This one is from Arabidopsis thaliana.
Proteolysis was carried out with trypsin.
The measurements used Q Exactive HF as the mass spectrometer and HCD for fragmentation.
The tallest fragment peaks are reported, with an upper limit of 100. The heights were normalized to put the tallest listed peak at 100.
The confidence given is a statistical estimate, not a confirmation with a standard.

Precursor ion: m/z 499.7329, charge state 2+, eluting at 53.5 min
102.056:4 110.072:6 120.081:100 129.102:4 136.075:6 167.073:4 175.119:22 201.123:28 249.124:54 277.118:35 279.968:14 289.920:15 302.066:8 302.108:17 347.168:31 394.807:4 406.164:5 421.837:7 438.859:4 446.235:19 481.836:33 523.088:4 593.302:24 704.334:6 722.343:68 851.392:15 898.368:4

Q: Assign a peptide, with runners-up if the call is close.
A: FEEFVGDR
Confidence in the match: confident

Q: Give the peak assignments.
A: immonium E 102.056, immonium F 120.081, y1 175.119, a2 249.124, b2 277.118, y3 347.168, b3 406.164, y4 446.235, y5 593.302, y6-H2O 704.334, y6 722.343, y7 851.392

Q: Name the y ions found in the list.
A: y1, y3, y4, y5, y6 and y7.